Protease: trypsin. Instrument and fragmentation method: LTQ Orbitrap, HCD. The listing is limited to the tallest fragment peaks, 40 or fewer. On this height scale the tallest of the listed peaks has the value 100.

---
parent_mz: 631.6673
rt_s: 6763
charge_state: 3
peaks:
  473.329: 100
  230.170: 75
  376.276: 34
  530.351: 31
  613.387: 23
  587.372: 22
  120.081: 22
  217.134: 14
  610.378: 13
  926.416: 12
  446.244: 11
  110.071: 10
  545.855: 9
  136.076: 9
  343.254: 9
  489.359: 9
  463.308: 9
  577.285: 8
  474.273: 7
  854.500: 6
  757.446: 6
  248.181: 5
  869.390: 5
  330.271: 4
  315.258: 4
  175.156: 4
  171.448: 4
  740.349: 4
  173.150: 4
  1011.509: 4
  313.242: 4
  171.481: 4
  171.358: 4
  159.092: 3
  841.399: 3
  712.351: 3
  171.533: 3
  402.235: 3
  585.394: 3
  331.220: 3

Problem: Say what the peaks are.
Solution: 120.081 = imm F; 136.076 = imm Y; 230.170 = whole tag; 331.220 = b1; 376.276 = y1; 446.244 = b2; 463.308 = y2; 577.285 = b3; 610.378 = y3; 712.351 = a4; 740.349 = b4; 757.446 = y4; 841.399 = a5; 854.500 = y5; 869.390 = b5; 926.416 = b6

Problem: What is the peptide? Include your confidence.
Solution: [TMT6plex]-TDMYEGLPFFSK[TMT6plex]
Match confidence: 0.99

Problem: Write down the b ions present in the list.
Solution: b1, b2, b3, b4, b5 and b6.

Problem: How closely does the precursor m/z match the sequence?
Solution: The m/z calculates to 631.6671, so the error is +0.3 ppm.

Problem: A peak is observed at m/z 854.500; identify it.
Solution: The peak at m/z 854.500 is assigned to y5, which represents the last 5 residues (PFFSK), charge 1+.